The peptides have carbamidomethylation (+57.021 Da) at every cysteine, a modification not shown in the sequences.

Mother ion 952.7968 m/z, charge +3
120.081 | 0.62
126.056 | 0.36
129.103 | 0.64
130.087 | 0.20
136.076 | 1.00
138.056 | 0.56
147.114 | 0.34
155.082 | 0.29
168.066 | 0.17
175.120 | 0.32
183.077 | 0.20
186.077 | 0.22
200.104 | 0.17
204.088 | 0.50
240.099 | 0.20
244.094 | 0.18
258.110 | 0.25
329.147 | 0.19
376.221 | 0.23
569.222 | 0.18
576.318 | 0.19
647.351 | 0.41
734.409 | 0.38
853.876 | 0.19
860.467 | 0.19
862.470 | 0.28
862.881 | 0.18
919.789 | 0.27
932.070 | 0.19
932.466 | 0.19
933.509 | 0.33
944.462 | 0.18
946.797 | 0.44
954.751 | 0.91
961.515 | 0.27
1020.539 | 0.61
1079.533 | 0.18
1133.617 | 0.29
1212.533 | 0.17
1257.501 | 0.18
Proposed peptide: QAEQELSDAHEQLN[Deamidated]ELSAQSASLSAAK
Estimated probability: 0.50
Could also be: QAEQELSDAHEQ[Deamidated]LNELSAQSASLSAAK - 0.20; QAEQELSDAHEQLNELSAQSASLSAAK via the M+1 peak - 0.10; something else - 0.20
Neutral mass: 2855.369 Da
Labelled peaks, assuming the first:
120.081 | 0.62 ?
126.056 | 0.36 ?
129.103 | 0.64 y1-H2O
130.087 | 0.20 y1-NH3
136.076 | 1.00 ?
138.056 | 0.56 ?
147.114 | 0.34 y1
155.082 | 0.29 ?
168.066 | 0.17 ?
175.120 | 0.32 ?
183.077 | 0.20 b2-NH3
186.077 | 0.22 ?
200.104 | 0.17 b2
204.088 | 0.50 ?
240.099 | 0.20 ?
244.094 | 0.18 ?
258.110 | 0.25 ?
329.147 | 0.19 b3
376.221 | 0.23 y4
569.222 | 0.18 b5-NH3
576.318 | 0.19 ?
647.351 | 0.41 ?
734.409 | 0.38 y8
853.876 | 0.19 ?
860.467 | 0.19 ?
862.470 | 0.28 y9
862.881 | 0.18 ?
919.789 | 0.27 ?
932.070 | 0.19 ?
932.466 | 0.19 ?
933.509 | 0.33 y10
944.462 | 0.18 ?
946.797 | 0.44 prec-H2O 3+
954.751 | 0.91 ?
961.515 | 0.27 ?
1020.539 | 0.61 y11
1079.533 | 0.18 y21 2+
1133.617 | 0.29 y12
1212.533 | 0.17 ?
1257.501 | 0.18 ?

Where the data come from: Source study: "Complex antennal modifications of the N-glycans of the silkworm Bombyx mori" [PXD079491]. Sample organism: Bombyx mori. The sample: extract: HILIC glycopeptide enrichment, trypsin in-solution digest. Protein digestion was performed with trypsin. How were the spectra acquired? On Q Exactive HF, using HCD.